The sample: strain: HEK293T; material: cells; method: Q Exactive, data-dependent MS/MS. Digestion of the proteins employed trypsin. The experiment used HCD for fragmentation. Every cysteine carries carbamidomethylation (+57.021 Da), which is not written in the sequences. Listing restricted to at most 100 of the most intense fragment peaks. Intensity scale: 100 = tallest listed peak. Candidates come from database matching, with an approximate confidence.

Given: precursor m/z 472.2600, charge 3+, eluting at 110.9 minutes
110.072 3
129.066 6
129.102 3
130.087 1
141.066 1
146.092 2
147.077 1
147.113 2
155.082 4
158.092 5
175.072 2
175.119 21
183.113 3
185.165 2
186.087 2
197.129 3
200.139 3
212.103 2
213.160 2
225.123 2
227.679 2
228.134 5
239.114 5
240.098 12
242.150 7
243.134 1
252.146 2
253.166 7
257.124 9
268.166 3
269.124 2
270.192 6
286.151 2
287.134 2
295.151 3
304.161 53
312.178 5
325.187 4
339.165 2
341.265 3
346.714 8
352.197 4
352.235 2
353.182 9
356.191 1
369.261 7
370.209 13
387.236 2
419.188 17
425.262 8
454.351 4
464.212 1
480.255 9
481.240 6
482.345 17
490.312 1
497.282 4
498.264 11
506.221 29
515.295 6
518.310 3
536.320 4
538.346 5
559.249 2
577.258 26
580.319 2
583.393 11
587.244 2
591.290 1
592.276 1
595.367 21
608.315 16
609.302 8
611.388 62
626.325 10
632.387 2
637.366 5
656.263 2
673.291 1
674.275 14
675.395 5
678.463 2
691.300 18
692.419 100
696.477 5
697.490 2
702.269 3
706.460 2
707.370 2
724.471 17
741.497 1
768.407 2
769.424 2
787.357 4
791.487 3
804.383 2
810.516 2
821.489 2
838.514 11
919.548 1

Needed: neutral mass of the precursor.
Neutral mass = 3 × (m/z − 1.00728) = 1413.758 Da.

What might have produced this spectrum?
#1 LRVLELNASDER (prob. 99%)

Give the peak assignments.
{"y(1)": 175.119, "y(2)": 304.161, "y(3)": 419.188, "y(4)": 506.221, "y(5)": 577.258, "y(6)": 691.300, "y(7)": 804.383, "b(2)": 270.192, "b(3)": 369.261, "b(4)": 482.345, "b(5)": 611.388, "b(6)": 724.471, "b(7)": 838.514, "y(1)-NH3": 158.092, "y(2)-H2O": 286.151, "y(2)-NH3": 287.134, "y(5)-H2O": 559.249, "y(6)-H2O": 673.291, "y(6)-NH3": 674.275, "y(7)-NH3": 787.357, "b(2)-NH3": 253.166, "b(3)-NH3": 352.235, "b(6)-H2O": 706.460, "b(7)-NH3": 821.489, "a(3)": 341.265, "a(4)": 454.351, "a(5)": 583.393, "a(6)": 696.477, "a(7)": 810.516, "int VL-CO": 185.165, "int NA": 186.087, "int LN-CO": 200.139, "int VL": 213.160, "int LE-H2O": 225.123, "int LN": 228.134, "int LE": 243.134}

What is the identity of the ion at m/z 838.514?
m/z 838.514 is b(7): the first 7 residues (LRVLELN), charge 1+.

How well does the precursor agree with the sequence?
The calculated value is m/z 472.2598, and the resulting error is +0.4 ppm.

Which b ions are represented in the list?
b2, b3, b4, b5, b6 and b7.